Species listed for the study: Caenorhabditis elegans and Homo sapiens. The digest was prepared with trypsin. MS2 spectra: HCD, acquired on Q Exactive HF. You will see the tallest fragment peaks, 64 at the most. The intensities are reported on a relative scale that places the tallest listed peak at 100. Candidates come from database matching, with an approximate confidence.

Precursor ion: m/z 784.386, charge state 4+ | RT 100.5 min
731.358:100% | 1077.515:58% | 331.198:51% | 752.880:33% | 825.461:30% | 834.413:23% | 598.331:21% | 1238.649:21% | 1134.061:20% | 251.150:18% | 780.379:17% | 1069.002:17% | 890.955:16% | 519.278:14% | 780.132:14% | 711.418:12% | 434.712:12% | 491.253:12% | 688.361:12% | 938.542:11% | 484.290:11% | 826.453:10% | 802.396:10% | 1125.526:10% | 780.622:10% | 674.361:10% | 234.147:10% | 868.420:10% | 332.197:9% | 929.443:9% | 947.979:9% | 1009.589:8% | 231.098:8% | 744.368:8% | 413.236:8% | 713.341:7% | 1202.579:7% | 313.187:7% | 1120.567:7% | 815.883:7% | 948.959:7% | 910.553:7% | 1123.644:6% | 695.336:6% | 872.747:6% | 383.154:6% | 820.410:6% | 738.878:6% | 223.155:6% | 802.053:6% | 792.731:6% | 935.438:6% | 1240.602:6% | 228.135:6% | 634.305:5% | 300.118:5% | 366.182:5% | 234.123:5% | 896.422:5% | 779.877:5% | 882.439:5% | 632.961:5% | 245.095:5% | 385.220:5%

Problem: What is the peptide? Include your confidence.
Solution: {"REVVNINIANDHEYLNSGDLHPDSTPSK": 0.99}

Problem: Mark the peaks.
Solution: 234.147 y2 +SK, 331.198 y3 +P, 519.278 y5 +ST, 634.305 y6 +D, 731.358 y7 +P, 366.182 y7^2, 868.420 y8 +H, 434.712 y8^2, 491.253 y9^2 +L, 1240.602 y12 +SGD, 815.883 y15^2 +YLN, 632.961 y17^3 +HE, 385.220 b3 +REV, 484.290 b4 +V, 598.331 b5 +N, 711.418 b6 +I, 825.461 b7 +N, 413.236 b7^2, 938.542 b8 +I, 1009.589 b9 +A, 1123.644 b10 +N, 1238.649 b11 +D, 688.361 b12^2 +H, 752.880 b13^2 +E, 834.413 b14^2 +Y, 890.955 b15^2 +L, 947.979 b16^2 +N, 1077.515 b19^2 +SGD, 1134.061 b20^2 +L, 1202.579 b21^2 +H, 802.053 b21^3, 872.747 b23^3 +PD, 935.438 b25^3 +ST, 313.187 y3-H2O, 713.341 y7-H2O, 744.368 b13-NH3^2, 882.439 b15-NH3^2, 1069.002 b19-NH3^2, 1125.526 b20-NH3^2, 910.553 a8, 779.877 p-H2O^4, 780.132 p-NH3^4, 223.155 LH-CO internal, 228.135 NI internal, 251.150 LH internal, 300.118 PDS internal, 780.379 p-NH3^4 M+1

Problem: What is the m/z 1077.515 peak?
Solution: The ion b19^2 gives the peak at m/z 1077.515; it corresponds to the first 19 residues (REVVNINIANDHEYLNSGD), charge 2+.

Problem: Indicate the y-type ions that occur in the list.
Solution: y2, y3, y5, y6, y7, y8, y9, y12, y15 and y17.